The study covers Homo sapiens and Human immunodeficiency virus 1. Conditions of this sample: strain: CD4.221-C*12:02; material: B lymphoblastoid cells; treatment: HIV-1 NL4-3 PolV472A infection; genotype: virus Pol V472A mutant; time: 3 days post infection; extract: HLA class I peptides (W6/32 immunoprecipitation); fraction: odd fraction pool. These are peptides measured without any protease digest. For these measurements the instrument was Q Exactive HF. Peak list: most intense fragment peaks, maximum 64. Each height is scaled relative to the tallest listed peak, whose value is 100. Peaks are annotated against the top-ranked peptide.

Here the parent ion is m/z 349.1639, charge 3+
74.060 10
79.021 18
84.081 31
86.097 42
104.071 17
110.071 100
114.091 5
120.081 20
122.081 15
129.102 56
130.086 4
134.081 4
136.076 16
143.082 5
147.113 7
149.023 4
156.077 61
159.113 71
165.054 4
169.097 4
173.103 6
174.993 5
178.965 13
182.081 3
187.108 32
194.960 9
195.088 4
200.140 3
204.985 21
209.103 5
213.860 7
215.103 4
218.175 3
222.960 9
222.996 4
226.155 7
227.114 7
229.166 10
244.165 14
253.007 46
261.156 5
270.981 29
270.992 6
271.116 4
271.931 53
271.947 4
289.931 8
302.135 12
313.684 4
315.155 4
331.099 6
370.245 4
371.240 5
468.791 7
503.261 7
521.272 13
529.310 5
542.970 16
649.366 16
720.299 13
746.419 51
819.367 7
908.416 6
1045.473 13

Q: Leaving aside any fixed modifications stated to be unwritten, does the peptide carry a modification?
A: Negative.

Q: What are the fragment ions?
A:
ion	m/z
y1 +H	156.077
y2 +A	227.114
y8	908.416
b2 +HA	209.103
b6	720.299
b7 +V	819.367
parent	1045.473
Imm-H	110.071

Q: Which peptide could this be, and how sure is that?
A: HARDHCVAH
ID confidence: very high, 99%
Runners-up: -

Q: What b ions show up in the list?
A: b2, b6 and b7.